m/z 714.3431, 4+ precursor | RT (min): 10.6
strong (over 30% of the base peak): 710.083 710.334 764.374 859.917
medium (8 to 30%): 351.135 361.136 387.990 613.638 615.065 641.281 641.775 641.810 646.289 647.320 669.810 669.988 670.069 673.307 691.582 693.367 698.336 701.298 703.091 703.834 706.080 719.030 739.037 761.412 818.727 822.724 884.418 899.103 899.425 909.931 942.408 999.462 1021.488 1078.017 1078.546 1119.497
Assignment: (cam)-NTQYHLQGHPNIISC(cam)LC(cam)VSEDRR (30%); NTQYH(cam)LQGHPNIISC(cam)LC(cam)VSEDRR (5%); something else (65%)
The doubt is over which residue is modified.
Neutral mass: 2853.343 Da
Peak identities for the first candidate: 859.917 [y14(2+)], 764.374 [y19(3+)], 710.334 [p-NH3(4+) isotope], 710.083 [p-NH3(4+)], 701.298 [b5], 818.727 [y20(3+)], 641.281 [y10(2+)], 999.462 [b8], 673.307 [a5], 1119.497 [b9-NH3]

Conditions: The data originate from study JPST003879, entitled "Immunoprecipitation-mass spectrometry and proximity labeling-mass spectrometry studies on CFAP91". Taxonomy: Mus musculus. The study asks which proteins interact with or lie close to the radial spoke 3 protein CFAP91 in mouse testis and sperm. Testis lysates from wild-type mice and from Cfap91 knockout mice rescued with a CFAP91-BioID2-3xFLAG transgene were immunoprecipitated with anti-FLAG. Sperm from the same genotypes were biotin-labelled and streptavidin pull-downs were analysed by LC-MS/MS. Sample conditions: method: nanoLC-MS/MS, timsTOF Pro. The sample was digested using trypsin.